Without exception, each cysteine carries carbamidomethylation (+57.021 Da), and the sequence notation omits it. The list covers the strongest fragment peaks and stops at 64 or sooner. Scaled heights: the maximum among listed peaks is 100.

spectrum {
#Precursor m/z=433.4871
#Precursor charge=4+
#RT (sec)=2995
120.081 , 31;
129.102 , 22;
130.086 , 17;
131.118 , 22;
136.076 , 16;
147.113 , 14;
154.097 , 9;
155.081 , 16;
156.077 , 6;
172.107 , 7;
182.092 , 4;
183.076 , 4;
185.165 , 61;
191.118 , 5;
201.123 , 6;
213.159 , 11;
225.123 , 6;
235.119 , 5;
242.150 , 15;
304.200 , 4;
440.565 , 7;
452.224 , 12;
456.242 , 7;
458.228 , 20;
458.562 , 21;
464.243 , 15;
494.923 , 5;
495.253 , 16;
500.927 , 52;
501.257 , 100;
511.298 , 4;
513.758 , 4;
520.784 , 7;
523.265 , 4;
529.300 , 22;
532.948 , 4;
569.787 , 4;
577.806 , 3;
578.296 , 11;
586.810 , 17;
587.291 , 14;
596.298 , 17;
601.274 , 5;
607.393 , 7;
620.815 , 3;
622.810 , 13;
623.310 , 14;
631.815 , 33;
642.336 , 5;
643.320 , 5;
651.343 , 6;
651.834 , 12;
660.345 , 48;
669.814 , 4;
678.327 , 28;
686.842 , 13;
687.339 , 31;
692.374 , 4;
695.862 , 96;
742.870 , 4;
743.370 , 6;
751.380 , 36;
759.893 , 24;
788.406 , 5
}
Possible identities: {"VLQAFDRLQQRNDK": "99%"}
Calculated monoisotopic mass: 1729.9224 Da; Backbone bonds with an ion: 8 of 13; Protein: E3 ubiquitin protein ligase (LOC113491748, A0A7E5V8V6); Organism: Trichoplusia ni; Neutral mass: 1729.919 Da
Fragment assignments: imm F 120.081, y1-18 129.102, y1-17 130.086, y1 147.113, a2 185.165, b2 213.159, int(LQ) 242.150, y10(3+) 440.565, y11(3+) 464.243, y8-17(2+) 520.784, y8(2+) 529.300, y9-18(2+) 577.806, y9-17(2+) 578.296, y9(2+) 586.810, y5-18 642.336, y5-17 643.320, y10-18(2+) 651.343, y10-17(2+) 651.834, y5 660.345, y11(2+) 695.862, y12-17(2+) 751.380, y12(2+) 759.893, y6 788.406

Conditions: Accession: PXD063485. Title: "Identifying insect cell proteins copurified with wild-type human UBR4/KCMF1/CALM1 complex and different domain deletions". Taxonomy: Trichoplusia ni. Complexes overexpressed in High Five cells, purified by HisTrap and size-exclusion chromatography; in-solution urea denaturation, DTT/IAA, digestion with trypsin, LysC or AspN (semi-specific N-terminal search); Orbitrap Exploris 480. Proteins were digested with trypsin. Fragmentation: HCD; instrument: Orbitrap Exploris 480.